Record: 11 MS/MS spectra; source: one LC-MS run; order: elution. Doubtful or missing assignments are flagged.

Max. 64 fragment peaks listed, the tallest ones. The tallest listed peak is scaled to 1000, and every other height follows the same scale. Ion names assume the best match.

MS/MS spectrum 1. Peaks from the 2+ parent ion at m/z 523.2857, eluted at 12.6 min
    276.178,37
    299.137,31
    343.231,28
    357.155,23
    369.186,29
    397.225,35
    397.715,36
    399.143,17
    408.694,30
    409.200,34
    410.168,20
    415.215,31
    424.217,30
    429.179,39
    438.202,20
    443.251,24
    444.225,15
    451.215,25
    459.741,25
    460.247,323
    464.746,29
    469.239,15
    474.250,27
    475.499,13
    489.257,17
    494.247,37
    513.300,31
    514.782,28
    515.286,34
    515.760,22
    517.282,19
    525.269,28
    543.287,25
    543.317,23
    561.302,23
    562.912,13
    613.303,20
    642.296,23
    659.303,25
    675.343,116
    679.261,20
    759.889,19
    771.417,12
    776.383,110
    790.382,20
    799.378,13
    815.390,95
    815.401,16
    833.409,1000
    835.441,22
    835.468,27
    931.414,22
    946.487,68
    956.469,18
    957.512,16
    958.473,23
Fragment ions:
- y4, 460.25
- y5, 561.30
- y6, 675.34
- y7, 776.38
- y8, 833.41
- y9, 946.49
- y5-H2O, 543.29
- y8-H2O, 815.40
- y8-NH3 2+, 408.69
- y9-H2O 2+, 464.75
ID: VIGTNTPSTR
Conf.: 99%

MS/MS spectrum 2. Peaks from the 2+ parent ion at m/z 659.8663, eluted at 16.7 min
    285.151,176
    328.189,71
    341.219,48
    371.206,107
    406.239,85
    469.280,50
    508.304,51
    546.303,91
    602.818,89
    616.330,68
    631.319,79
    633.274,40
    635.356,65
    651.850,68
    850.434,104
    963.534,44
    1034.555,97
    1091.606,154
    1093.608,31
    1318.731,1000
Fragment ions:
- y5, 635.36
- y8, 963.53
- y9, 1034.56
- y10, 1091.61
- y10 2+, 546.30
- b3, 285.15
- b5, 469.28
ID: VQGAISQQGFKR
Conf.: 90%

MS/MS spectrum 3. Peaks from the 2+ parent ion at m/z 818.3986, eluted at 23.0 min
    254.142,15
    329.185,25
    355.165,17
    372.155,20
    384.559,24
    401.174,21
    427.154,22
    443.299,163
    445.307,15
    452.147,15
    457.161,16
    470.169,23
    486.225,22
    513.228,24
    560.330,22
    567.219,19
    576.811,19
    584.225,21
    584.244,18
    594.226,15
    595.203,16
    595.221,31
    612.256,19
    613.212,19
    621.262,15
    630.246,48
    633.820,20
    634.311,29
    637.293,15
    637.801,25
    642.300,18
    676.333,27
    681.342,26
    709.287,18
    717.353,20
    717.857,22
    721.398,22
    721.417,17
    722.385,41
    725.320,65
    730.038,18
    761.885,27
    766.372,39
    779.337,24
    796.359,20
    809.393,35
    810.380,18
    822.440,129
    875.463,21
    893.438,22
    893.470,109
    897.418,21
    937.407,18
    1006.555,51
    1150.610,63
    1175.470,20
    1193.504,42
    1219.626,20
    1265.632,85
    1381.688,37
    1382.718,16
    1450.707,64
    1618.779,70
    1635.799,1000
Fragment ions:
- y4, 443.30
- y7, 822.44
- y8, 893.47
- y9, 1006.56
- y11, 1150.61
- y12, 1265.63
- y14, 1450.71
- b7, 630.25
- b12, 1193.50
- y8-H2O, 875.46
- y13-H2O 2+, 681.34
- y14-NH3 2+, 717.35
- b7-NH3, 613.21
- b8-H2O, 725.32
- b9-H2O, 796.36
- parent-H2O 2+, 809.39
- parent, 1635.80
- y14-NH3 2+ isotope, 717.86
ID: NAANN(deam)GSIATYDPAKK
Conf.: 95%

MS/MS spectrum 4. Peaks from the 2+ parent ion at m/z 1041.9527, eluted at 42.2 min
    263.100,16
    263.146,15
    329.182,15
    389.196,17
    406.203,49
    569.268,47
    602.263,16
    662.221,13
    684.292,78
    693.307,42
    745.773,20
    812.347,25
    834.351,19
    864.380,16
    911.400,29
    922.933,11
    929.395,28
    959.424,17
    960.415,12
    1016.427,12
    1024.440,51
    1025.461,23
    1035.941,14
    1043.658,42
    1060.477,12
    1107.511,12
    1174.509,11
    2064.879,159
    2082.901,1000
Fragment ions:
- y4, 406.20
- y5, 569.27
- y6, 684.29
- y7, 812.35
- y8, 959.42
- y9, 1060.48
- y10, 1174.51
- y14 2+, 834.35
- b3, 329.18
- b6, 693.31
- parent, 2082.90
ID: LNTSYNN(deam)TNTFQDYGSSR
Conf.: 55%
Other contenders: LNTSYN(deam)NTNTFQDYGSSR (prob. 40%)
These differ only in where the modification sits.

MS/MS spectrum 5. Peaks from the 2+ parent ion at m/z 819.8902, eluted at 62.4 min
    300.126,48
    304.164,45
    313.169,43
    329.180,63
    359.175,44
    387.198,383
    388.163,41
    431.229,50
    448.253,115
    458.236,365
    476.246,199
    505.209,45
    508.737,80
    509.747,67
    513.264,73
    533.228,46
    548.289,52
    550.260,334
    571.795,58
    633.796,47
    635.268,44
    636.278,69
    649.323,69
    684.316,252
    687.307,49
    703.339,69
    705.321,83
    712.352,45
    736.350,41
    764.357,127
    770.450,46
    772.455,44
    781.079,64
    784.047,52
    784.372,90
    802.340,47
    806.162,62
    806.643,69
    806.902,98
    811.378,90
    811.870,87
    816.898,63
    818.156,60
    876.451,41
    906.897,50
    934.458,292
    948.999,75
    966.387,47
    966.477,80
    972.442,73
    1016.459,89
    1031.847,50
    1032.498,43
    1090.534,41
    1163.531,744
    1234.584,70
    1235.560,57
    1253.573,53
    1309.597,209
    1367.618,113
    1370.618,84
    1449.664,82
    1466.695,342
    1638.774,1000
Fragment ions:
- y3, 387.20
- y4, 550.26
- y5, 649.32
- y6, 764.36
- y8, 934.46
- y10, 1163.53
- y12, 1367.62
- y12 2+, 684.32
- y13, 1466.70
- y14 2+, 784.37
- b4, 329.18
- b5, 476.25
- b7, 705.32
- y4-NH3, 533.23
- y13-NH3, 1449.66
- b5-H2O, 458.24
- b7-H2O, 687.31
- b10-H2O, 972.44
- b12-H2O, 1234.58
- b12-NH3, 1235.56
- a5, 448.25
- parent-NH3 2+, 811.38
- parent, 1638.77
- VGF internal, 304.16
ID: ATVGFNN(deam)IGDVYPDR
Conf.: 80%
Other contenders: ATVGFN(deam)NIGDVYPDR (prob. 20%)
These differ only in where the modification sits.

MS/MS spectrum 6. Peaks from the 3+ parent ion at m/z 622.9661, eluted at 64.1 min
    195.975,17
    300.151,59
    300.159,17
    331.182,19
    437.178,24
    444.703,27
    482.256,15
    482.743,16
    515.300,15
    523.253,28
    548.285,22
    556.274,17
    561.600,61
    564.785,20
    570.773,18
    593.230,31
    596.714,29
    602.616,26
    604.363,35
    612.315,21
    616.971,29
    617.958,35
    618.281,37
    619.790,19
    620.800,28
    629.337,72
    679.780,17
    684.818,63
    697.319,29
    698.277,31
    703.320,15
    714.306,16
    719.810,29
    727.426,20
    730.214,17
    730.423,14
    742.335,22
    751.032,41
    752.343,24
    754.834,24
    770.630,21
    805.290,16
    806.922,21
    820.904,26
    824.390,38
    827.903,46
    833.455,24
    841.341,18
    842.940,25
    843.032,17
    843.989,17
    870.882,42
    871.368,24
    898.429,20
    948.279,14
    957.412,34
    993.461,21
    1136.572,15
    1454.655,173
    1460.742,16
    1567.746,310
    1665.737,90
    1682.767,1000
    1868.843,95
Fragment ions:
- y6, 824.39
- y9 2+, 619.79
- y11, 1454.66
- y12, 1567.75
- y12 3+, 523.25
- y13, 1682.77
- y14 2+, 898.43
- b3, 300.16
- b10 2+, 570.77
- y13-NH3, 1665.74
- b5-H2O, 482.26
- parent-H2O 3+, 616.97
ID: AIDLSEEERD(-h2o)YFLER
Conf.: 45%
Other contenders: AIDLSEEERDYFLE(-h2o)R (prob. 25%); AIDLSEEE(-h2o)RDYFLER (prob. 10%); AIDLSEE(-h2o)ERDYFLER (prob. 10%); none of these (prob. 10%)
These differ only in where the modification sits.

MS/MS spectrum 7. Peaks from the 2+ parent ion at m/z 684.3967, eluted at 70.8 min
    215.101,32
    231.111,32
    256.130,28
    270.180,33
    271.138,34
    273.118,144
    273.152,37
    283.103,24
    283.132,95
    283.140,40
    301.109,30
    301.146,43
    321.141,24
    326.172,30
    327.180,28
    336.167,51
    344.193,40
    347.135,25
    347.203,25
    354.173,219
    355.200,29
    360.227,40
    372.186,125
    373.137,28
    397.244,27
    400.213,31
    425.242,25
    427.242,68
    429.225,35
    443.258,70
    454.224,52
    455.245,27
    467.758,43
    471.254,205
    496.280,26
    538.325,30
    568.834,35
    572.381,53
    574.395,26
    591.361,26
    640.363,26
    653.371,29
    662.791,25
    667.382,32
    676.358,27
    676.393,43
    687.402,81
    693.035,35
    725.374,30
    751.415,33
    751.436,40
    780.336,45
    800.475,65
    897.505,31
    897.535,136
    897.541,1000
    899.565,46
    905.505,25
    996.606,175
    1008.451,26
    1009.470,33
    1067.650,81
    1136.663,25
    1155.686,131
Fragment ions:
- y3, 360.23
- y5, 572.38
- y6, 687.40
- y7, 800.48
- y8, 897.54
- y9, 996.61
- y10, 1067.65
- b3, 301.15
- b4, 372.19
- b5, 471.25
- y11-H2O, 1136.66
- y11-H2O 2+, 568.83
- b3-H2O, 283.14
- b4-H2O, 354.17
- b5-NH3, 454.22
- a3, 273.15
- a4, 344.19
- a5, 443.26
- DV internal, 215.10
- NSA internal, 273.12
- PID internal, 326.17
- PIDVI internal, 538.33
ID: VNSAVPIDVINVK
Conf.: 99%

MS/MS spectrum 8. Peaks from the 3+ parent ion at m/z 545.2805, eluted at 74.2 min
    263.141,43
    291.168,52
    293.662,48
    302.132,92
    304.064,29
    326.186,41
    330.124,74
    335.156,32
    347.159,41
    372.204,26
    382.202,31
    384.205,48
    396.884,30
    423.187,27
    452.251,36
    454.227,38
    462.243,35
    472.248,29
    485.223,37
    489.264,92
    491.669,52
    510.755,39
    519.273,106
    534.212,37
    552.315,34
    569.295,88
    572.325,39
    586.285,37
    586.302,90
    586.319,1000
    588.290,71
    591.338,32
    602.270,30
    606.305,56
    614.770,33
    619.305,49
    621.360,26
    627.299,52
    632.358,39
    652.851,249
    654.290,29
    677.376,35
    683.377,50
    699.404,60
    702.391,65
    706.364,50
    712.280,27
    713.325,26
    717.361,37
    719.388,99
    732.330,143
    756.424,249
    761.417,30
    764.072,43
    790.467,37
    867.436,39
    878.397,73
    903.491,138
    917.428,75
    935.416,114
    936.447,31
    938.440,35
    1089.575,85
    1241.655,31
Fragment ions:
- y4, 489.26
- y5, 586.32
- y5 2+, 293.66
- y6, 699.40
- y7, 756.42
- y8, 903.49
- y8 2+, 452.25
- y9, 1089.58
- y11 2+, 652.85
- y12 2+, 702.39
- b3, 330.12
- b7, 878.40
- b8, 935.42
- y4-NH3, 472.25
- y5-NH3, 569.30
- b6-H2O, 713.33
- b8-H2O, 917.43
- a3, 302.13
- KWFG internal, 519.27
ID: DDVSKWFGLPNIDK
Conf.: 99%

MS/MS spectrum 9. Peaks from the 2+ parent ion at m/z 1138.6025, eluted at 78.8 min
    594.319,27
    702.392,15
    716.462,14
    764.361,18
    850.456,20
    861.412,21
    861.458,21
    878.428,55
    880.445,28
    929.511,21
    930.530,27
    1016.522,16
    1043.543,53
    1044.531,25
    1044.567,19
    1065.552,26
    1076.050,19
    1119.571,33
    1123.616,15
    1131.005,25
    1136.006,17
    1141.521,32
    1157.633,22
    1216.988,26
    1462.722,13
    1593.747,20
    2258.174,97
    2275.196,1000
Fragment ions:
- y9, 929.51
- y10, 1044.53
- y11, 1157.63
- b9, 878.43
- b11, 1119.57
- b14, 1462.72
- y19-NH3 2+, 1016.52
ID: VAGVTESSFQLIDN(deam)INVGGQVK
Conf.: 20%
Other contenders: VAGVTESSFQLIDNIN(deam)VGGQVK (prob. 20%); VAGVTESSFQLIDNINVGGQ(deam)VK (prob. 10%); none of these (prob. 50%)
These differ only in where the modification sits.

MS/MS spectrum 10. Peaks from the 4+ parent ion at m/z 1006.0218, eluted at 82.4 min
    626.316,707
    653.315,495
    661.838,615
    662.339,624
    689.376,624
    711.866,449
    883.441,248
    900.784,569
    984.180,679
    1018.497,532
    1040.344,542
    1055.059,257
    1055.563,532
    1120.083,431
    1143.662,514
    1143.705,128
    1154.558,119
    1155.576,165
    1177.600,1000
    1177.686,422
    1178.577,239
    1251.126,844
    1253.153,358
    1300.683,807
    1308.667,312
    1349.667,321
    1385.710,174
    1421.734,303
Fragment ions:
- y19 2+, 1055.06
- y22 2+, 1251.13
- y23 2+, 1300.68
- y25 2+, 1385.71
- b11, 1154.56
- b12 2+, 626.32
- b13 2+, 661.84
- b14, 1421.73
- b23 2+, 1177.60
- b13-NH3 2+, 653.32
- b13 2+ isotope, 662.34
- y19 2+ isotope, 1055.56
ID: DVDKDPLLGSNPAVVFNMPLSSGLLTDKLTTN(deam)YLESR
Conf.: 25%
Other contenders: DVDKDPLLGSNPAVVFN(deam)MPLSSGLLTDKLTTNYLESR (prob. 15%); none of these (prob. 60%)
These differ only in where the modification sits.

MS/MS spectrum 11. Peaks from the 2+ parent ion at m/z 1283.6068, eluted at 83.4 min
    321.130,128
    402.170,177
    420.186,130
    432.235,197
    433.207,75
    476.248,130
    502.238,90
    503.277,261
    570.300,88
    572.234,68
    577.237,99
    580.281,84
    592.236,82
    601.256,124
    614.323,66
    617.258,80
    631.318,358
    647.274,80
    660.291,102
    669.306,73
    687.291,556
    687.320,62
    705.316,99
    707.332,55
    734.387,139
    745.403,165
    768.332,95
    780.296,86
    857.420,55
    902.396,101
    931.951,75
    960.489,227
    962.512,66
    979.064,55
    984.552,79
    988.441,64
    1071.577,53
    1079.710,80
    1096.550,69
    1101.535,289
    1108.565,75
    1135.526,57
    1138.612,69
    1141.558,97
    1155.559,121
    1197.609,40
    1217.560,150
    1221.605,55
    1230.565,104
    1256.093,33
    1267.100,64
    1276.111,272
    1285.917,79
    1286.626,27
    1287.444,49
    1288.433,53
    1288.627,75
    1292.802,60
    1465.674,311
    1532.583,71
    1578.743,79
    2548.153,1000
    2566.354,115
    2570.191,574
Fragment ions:
- y3, 432.24
- y4, 503.28
- y6, 745.40
- y8, 960.49
- y10, 1221.61
- y12, 1465.67
- y13, 1578.74
- b4, 433.21
- b7, 705.32
- b9, 988.44
- b10, 1101.54
- y21-NH3 2+, 1217.56
- b6-NH3, 601.26
- b7-H2O, 687.32
- FANS internal, 420.19
- FNTI internal, 476.25
ID: DGIFANSPWIDENFNTIQ(deam)AWAR
Conf.: 85%
Other contenders: none of these (prob. 15%)

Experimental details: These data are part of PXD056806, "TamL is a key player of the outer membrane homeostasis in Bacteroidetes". The analysed material came from Flavobacterium johnsoniae. Recorded for this sample: medium: CYE medium. For digestion, trypsin was used. Source instrument: timsTOF Pro.